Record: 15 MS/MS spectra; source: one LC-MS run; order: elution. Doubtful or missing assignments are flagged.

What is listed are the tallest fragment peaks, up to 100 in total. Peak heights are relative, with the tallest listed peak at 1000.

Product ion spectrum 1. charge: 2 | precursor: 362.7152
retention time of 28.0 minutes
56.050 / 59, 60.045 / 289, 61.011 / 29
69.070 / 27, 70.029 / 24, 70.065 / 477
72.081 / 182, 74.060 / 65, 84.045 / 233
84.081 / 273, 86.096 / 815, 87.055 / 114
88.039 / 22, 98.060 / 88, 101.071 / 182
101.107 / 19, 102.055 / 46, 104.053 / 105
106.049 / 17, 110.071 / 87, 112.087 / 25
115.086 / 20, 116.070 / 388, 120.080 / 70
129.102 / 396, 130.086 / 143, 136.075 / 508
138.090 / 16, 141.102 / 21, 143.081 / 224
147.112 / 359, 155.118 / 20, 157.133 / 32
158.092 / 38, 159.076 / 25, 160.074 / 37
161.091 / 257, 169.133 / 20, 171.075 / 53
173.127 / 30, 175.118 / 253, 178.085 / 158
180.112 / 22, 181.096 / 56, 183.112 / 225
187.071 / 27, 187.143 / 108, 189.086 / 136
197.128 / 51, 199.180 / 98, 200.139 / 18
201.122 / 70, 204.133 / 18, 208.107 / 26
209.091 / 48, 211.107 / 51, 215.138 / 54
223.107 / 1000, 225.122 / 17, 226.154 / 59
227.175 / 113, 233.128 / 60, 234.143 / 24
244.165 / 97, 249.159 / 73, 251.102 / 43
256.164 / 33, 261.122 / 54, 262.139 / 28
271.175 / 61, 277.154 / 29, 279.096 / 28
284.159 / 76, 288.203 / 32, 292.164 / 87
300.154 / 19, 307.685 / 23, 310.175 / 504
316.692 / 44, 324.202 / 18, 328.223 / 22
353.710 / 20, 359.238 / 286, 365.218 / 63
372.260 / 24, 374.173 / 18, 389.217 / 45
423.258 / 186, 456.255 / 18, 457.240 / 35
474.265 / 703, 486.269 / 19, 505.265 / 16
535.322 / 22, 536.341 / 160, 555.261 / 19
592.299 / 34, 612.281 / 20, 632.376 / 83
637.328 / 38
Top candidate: no confident match

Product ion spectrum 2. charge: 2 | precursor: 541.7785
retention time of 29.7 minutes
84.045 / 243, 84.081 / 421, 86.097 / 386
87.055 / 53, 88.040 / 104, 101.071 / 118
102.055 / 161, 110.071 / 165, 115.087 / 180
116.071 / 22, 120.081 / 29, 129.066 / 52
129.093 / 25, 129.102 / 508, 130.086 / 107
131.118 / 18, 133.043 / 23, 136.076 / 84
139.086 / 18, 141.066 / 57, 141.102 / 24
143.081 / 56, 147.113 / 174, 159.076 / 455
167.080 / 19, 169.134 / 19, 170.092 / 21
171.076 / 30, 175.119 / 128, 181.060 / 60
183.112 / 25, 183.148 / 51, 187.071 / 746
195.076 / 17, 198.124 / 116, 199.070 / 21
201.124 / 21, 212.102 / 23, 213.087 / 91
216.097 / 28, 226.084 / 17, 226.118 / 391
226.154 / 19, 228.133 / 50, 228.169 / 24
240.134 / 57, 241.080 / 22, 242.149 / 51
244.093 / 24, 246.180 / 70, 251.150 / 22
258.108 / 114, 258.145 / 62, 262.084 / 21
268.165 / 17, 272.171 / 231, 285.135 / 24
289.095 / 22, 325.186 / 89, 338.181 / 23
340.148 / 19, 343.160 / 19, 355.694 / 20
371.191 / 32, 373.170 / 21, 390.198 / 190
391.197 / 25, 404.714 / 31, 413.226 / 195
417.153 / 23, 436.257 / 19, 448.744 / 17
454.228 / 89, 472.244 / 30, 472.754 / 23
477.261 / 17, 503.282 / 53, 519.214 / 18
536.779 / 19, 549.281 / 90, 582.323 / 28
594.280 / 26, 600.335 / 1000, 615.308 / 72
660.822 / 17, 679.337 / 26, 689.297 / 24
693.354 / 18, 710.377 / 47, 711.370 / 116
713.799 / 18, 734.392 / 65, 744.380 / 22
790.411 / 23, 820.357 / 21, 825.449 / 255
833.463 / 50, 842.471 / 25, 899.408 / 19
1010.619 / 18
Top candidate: not identified

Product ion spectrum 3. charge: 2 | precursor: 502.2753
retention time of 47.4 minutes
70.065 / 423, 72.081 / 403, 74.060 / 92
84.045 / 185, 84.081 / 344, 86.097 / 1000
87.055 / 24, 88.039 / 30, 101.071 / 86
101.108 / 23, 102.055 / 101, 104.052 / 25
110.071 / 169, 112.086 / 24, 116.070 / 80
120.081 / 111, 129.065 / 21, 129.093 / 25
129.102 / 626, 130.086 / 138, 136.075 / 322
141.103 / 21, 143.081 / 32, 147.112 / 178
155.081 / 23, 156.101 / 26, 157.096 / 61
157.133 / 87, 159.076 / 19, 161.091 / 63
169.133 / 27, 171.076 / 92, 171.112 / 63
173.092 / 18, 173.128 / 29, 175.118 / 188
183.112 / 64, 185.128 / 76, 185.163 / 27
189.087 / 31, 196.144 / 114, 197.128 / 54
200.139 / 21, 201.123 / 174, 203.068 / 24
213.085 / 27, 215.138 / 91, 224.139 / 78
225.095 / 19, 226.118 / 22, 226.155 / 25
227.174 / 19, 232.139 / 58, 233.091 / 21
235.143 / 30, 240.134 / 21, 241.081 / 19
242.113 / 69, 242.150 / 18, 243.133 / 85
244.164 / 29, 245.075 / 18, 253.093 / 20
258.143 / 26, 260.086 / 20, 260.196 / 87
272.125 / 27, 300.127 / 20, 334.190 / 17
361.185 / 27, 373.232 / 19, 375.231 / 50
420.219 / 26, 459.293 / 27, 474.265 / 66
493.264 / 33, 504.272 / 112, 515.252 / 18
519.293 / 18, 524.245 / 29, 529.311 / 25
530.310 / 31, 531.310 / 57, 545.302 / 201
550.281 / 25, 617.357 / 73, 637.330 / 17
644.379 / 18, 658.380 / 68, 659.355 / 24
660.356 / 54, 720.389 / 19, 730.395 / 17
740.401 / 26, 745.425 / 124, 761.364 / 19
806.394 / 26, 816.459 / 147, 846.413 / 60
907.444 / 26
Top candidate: KEENKDLK, outside chance
Peak labels: imm. E-H2O (84.045), imm. K-NH3 (84.081), imm. L/I (86.097), imm. N (87.055), imm. D (88.039), a1 (101.108), imm. E (102.055), y1-H2O (129.102), y1-NH3 (130.086), y1 (147.112), b2-H2O (240.134), b4-H2O(2+) (242.113), b2 (258.143), y2 (260.196), y3 (375.231), b7-H2O(2+) (420.219), precursor-H2O(2+) (493.264), y5 (617.357)

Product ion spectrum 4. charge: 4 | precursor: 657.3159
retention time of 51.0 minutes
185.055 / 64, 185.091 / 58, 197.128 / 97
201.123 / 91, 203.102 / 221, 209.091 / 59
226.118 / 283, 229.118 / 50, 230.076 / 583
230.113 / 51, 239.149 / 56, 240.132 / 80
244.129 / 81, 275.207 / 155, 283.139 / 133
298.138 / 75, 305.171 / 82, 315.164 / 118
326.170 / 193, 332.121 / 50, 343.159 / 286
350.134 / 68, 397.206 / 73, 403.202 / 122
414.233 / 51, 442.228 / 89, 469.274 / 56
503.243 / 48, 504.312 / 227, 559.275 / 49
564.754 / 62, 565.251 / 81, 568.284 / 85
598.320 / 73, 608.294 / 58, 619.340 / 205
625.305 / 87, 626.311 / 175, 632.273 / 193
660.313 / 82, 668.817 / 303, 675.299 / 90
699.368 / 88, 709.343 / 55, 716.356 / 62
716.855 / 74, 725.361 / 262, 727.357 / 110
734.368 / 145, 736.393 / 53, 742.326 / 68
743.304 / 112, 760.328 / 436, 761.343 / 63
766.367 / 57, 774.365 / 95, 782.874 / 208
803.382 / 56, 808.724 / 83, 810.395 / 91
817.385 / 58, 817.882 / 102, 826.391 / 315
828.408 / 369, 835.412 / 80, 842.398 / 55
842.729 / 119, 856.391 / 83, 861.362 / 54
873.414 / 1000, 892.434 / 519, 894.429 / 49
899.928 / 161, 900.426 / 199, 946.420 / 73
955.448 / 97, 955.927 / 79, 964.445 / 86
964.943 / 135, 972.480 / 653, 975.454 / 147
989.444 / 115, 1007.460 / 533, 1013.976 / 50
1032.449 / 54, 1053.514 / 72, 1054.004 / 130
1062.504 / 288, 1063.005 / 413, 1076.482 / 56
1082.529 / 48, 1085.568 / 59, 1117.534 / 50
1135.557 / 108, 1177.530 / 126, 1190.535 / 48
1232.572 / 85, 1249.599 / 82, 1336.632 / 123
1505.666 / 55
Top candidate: no reliable match

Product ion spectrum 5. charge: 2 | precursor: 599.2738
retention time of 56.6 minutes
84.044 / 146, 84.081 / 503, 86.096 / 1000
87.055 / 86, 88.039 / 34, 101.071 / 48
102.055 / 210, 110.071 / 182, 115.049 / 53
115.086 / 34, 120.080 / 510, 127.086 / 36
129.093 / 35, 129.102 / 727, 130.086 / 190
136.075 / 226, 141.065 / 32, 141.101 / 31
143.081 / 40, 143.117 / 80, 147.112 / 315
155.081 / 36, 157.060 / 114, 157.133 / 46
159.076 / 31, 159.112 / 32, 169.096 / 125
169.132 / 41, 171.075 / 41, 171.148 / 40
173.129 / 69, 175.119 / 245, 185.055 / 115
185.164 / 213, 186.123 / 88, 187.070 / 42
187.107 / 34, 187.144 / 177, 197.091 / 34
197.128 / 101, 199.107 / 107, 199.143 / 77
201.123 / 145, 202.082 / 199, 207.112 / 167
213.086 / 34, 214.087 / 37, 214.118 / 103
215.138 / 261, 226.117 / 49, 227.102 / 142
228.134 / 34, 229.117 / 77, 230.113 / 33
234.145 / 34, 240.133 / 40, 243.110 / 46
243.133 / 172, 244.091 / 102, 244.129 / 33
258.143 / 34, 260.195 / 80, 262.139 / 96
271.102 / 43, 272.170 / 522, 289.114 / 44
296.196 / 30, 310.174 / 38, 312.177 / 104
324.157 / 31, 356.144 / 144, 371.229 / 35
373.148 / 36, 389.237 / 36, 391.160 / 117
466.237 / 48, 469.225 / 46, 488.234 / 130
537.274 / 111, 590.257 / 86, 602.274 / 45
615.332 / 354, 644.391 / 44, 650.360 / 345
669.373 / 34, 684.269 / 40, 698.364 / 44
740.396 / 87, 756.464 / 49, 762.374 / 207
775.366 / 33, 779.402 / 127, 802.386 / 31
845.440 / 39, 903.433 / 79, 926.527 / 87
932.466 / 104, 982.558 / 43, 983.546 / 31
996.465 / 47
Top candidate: unassigned

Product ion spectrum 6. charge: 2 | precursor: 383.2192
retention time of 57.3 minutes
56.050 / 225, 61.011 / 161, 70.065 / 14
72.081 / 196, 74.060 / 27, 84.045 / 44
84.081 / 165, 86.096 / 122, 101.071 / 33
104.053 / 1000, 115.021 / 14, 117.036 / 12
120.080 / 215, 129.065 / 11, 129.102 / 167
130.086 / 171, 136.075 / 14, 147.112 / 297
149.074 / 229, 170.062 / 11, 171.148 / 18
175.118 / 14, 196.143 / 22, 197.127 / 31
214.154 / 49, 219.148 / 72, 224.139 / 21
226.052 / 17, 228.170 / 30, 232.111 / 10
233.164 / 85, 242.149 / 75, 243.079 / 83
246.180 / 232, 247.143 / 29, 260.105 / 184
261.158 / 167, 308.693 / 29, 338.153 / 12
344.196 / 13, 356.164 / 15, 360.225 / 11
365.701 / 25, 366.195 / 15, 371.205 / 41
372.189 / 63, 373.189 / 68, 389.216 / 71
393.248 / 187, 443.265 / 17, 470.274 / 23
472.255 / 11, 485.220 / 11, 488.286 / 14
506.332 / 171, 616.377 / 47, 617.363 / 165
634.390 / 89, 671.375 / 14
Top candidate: MIGAVFK, favoured
Peak labels: imm. V (72.081), imm. K-NH3 (84.081), imm. L/I (86.096), int. GA-CO (101.071), imm. M (104.053), imm. F (120.080), int. GA (129.065), y1-H2O (129.102), y1-NH3 (130.086), y1 (147.112), int. VF-CO (219.148), int. IGA (242.149), int. VF (247.143), y5(2+) (261.158), b4 (373.189), y3 (393.248), b5 (472.255), y6-NH3 (617.363), y6 (634.390)

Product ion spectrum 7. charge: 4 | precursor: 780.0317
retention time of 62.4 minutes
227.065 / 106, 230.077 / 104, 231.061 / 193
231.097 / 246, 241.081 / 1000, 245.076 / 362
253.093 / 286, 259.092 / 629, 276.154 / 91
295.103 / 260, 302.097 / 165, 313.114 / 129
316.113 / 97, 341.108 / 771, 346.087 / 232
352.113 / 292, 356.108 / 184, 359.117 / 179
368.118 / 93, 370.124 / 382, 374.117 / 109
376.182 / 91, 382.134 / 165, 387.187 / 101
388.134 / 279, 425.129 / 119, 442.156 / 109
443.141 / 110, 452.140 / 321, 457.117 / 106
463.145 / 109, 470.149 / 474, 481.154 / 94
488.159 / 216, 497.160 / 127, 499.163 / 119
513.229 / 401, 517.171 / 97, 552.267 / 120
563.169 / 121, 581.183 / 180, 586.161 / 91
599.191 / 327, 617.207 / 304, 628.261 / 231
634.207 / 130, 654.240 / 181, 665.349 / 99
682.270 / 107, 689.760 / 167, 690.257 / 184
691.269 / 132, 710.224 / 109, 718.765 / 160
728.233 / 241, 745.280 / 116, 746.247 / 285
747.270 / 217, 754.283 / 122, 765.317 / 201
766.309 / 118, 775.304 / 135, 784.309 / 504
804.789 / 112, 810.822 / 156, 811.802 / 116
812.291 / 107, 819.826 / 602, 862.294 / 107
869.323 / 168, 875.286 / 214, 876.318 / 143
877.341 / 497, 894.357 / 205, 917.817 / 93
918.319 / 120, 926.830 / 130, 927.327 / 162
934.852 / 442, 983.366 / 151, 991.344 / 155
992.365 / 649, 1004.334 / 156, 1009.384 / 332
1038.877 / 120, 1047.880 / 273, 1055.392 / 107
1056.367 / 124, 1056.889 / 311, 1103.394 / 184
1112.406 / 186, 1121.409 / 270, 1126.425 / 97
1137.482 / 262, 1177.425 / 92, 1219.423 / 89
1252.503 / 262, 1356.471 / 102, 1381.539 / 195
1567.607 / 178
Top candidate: unknown

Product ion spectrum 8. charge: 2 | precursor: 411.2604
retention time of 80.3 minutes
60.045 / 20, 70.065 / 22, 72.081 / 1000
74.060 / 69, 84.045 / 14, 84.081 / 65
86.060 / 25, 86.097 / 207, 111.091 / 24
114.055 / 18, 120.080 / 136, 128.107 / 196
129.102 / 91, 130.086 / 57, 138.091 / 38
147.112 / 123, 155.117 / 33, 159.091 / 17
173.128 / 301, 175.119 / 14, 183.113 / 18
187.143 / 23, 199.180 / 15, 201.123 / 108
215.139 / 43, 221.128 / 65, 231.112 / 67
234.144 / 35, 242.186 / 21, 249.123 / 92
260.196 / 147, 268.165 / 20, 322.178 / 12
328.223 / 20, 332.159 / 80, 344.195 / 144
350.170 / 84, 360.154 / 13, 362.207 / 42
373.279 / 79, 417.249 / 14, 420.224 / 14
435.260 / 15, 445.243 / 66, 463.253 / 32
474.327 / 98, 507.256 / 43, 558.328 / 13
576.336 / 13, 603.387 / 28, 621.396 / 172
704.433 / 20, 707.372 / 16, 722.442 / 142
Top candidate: VTFTLLK, probable
Mods: none | Precursor error: +0.5 ppm | Bond coverage: 6 of 6 | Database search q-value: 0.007 | From protein: Elongation factor Tu, mitochondrial (MEDL_8704, A0A8S3QDV1) | Stretches of unproven order: none
Peak labels: imm. V (72.081), imm. T (74.060), imm. K-NH3 (84.081), imm. L/I (86.097), imm. F (120.080), y1-H2O (129.102), y1-NH3 (130.086), y1 (147.112), a2 (173.128), b2-H2O (183.113), int. TL-CO (187.143), b2 (201.123), int. TL (215.139), int. TF-CO (221.128), int. TF-H2O (231.112), y2-H2O (242.186), int. TF (249.123), y2 (260.196), int. TLL (328.223), int. TFT-H2O (332.159), int. FTL-H2O (344.195), int. TFT (350.170), int. FTL (362.207), y3 (373.279), int. TFTL (463.253), y4 (474.327), y5-H2O (603.387), y5 (621.396), y6-H2O (704.433), y6 (722.442)

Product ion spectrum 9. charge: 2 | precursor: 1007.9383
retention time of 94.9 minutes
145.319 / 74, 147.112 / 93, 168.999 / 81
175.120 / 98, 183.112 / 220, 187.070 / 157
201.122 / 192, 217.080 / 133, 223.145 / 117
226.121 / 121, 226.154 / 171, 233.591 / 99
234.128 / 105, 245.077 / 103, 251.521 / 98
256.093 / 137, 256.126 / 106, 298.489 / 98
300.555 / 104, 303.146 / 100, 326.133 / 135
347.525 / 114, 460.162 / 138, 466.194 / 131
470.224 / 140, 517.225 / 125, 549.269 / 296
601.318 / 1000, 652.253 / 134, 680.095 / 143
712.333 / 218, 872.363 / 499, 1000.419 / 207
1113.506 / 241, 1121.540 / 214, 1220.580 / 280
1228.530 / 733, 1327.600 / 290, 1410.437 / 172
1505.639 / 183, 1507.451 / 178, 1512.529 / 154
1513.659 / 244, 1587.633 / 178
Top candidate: no confident match

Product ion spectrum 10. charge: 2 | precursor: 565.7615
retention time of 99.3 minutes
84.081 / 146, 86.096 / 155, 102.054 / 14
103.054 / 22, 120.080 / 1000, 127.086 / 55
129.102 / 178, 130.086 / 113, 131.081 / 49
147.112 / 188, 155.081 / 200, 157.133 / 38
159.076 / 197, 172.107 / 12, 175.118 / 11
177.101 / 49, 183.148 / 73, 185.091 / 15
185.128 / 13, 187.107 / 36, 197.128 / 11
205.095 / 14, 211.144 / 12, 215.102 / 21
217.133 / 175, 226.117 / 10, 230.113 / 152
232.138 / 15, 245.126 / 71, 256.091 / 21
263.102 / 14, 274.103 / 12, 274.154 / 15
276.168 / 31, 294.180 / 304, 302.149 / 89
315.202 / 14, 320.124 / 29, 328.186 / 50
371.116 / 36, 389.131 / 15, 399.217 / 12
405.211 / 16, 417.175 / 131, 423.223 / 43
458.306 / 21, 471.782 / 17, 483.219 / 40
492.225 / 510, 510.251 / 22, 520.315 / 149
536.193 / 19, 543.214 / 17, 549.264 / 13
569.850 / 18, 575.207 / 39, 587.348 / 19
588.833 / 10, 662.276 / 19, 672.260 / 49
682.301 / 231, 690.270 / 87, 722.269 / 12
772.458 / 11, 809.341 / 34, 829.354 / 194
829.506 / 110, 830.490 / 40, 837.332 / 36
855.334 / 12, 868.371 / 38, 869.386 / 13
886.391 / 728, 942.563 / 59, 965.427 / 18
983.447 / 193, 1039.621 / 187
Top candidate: no reliable match

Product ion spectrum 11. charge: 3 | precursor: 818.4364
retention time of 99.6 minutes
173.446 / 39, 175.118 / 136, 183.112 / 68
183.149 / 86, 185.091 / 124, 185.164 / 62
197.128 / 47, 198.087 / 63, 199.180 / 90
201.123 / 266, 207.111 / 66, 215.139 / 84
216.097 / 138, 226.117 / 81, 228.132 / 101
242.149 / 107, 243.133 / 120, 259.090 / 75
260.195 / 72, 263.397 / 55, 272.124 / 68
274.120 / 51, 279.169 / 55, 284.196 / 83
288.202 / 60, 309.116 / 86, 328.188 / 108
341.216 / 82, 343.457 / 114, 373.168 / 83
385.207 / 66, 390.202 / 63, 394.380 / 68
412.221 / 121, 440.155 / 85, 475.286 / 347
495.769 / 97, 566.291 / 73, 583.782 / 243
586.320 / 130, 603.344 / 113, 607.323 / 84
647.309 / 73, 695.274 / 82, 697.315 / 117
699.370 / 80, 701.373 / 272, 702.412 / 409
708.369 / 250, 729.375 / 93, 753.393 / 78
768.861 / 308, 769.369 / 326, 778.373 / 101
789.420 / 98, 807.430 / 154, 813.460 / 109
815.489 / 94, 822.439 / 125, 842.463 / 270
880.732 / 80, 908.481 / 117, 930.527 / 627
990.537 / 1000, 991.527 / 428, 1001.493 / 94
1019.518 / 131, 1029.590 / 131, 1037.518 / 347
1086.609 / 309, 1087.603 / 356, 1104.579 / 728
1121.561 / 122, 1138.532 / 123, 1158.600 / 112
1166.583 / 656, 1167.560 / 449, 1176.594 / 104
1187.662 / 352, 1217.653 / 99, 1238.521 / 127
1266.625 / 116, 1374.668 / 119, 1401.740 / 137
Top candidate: unidentified
Part of the spectrum fits: LQVEHTVTEEVTGVDLVQSQIK/3 at m/z 818.11, with b2 (242.149), y2 (260.195), b3 (341.216), y4 (475.286), y5 (603.344), b5 (607.323), y6 (702.412), b6 (708.369), b8 (908.481), y8 (930.527), y9 (1029.590), y10 (1086.609), y11 (1187.662)

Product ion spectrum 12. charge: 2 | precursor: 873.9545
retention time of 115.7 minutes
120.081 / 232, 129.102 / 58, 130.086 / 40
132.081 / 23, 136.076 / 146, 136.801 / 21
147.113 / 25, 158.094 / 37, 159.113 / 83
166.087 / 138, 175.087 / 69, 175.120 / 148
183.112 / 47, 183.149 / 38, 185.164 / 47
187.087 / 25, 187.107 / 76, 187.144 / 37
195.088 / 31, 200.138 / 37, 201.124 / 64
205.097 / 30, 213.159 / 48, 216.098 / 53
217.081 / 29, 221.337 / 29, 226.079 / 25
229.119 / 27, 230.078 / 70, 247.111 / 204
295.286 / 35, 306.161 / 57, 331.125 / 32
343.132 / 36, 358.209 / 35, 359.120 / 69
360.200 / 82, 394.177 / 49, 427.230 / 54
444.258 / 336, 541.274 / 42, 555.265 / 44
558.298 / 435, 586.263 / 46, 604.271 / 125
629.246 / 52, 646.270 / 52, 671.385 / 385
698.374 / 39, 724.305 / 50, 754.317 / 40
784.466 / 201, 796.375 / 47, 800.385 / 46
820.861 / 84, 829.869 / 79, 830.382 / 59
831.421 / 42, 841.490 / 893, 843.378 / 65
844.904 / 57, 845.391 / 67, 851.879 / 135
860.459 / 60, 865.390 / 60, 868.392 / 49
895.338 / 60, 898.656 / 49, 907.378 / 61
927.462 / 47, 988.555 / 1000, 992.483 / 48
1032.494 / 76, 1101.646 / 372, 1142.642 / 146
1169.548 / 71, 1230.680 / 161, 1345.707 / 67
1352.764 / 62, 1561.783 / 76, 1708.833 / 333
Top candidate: unassigned

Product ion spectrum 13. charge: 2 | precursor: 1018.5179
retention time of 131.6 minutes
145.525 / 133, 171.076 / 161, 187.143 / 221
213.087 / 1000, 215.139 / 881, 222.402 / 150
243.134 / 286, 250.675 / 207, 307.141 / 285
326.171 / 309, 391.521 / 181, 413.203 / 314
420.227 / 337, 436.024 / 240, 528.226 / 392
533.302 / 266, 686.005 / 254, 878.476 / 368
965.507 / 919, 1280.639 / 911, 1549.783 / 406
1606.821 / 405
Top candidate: IETSPDISDLSPTFILC[Carbamidomethyl]K, probable
Mods: carbamidomethylation on C17 | Precursor error: +1.4 ppm | Bond coverage: 7 of 17 | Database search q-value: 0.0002 | From protein: Peroxisomal biogenesis factor 3 (MEDL_11337, A0A8S3QI41) | Stretches of unproven order: I1-E2, T3-I7, S8-L10, P12-F14, C17-K18
Peak labels: int. PD (213.087), a2 (215.139), b2 (243.134), y2 (307.141), b3-H2O (326.171), b4-H2O (413.203), y3 (420.227), int. PDISD (528.226), y4 (533.302), y7 (878.476), y8 (965.507), y11 (1280.639)

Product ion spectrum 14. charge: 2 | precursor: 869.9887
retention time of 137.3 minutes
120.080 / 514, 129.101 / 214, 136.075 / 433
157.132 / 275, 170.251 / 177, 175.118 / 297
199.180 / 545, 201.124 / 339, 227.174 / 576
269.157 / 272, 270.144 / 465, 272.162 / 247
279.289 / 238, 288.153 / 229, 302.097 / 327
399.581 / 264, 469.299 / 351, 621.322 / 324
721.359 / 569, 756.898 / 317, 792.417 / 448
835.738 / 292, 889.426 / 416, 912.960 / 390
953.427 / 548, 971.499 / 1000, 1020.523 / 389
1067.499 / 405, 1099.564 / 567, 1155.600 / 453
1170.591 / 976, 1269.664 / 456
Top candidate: unidentified

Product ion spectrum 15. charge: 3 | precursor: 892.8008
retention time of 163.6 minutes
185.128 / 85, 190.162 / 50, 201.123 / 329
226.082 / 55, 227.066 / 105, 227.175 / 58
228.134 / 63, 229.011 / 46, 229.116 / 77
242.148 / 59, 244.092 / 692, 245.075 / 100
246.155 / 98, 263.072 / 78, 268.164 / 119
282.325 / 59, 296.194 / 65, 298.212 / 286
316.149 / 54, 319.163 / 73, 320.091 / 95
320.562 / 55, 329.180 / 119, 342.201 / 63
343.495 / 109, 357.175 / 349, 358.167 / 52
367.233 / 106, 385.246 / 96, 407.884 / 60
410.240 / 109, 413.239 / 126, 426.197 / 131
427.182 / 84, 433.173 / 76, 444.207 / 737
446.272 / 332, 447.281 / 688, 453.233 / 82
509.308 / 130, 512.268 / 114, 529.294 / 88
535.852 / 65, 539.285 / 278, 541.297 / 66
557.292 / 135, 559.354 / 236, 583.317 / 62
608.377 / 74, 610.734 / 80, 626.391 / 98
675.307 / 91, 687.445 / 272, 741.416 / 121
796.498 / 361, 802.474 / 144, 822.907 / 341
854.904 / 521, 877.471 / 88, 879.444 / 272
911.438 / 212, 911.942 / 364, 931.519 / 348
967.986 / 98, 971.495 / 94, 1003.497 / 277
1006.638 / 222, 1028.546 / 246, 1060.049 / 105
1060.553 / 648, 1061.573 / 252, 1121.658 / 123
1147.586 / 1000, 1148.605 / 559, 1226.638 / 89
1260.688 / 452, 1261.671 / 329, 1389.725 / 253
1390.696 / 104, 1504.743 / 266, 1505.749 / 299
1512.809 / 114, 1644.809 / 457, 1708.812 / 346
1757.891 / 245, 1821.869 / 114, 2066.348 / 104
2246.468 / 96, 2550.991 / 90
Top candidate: none found
Part of the spectrum fits: VVSVIGAVVDVQFDEDLPPILNALR/3 at m/z 893.50, with b4 (385.246), b7 (626.391), y7 (796.498), y9 (1006.638), y13 (1512.809)

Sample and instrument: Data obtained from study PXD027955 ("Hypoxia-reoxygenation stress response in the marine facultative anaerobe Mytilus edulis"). The sample was sourced from Mytilus edulis. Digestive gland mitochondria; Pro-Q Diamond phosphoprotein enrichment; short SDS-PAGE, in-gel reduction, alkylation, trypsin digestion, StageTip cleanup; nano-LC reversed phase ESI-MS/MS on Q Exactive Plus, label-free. The protease here was trypsin.